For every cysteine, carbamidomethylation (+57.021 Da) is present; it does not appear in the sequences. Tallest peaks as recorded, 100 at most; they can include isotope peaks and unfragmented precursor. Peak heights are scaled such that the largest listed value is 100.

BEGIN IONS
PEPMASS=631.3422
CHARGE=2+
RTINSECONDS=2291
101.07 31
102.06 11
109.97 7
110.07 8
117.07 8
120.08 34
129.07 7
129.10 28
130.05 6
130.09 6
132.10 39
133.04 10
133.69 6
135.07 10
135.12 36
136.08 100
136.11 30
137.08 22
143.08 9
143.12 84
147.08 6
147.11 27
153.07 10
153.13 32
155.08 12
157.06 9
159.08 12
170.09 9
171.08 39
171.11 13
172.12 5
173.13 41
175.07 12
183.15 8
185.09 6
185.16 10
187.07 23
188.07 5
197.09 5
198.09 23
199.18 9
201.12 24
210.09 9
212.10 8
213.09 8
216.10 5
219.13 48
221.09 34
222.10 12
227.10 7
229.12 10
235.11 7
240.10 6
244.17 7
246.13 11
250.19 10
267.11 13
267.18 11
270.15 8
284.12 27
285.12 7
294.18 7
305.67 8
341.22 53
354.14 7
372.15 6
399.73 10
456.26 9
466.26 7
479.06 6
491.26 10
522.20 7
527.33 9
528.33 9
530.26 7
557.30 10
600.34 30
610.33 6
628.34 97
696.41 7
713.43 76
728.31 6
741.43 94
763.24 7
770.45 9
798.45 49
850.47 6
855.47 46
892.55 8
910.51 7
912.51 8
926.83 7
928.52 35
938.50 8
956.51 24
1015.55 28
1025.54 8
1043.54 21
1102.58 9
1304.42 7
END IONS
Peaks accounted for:
y1 +I	132.10
y2 +S	219.13
b4	456.26
b5 +T	557.30
b6 +A	628.34
b7 +I	741.43
b8 +G	798.45
b8++	399.73
b9 +G	855.47
b10 +T	956.51
b11 +S	1043.54
y2-H2O	201.12
b6-H2O	610.33
b6-H2O++	305.67
b10-H2O	938.50
b11-H2O	1025.54
a6	600.34
a7	713.43
a8	770.45
a10	928.52
a11	1015.55
GGT-H2O internal	198.09
GGT internal	216.10
immonium E	102.06
Proposed peptides:
1. REGITAIGGTSSI (prob. 0.99)
Modified residues: none | Calculated mass: 1260.6674 Da | Share of listed intensity explained: 39% | Bonds covered: 9 of 12 | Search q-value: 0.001

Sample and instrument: organism=Mus musculus. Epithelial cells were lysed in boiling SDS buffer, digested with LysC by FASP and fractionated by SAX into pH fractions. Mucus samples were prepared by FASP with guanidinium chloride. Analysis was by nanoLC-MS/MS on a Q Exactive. Experimental condition: treatment: germ-free. How were the ions fragmented? By HCD.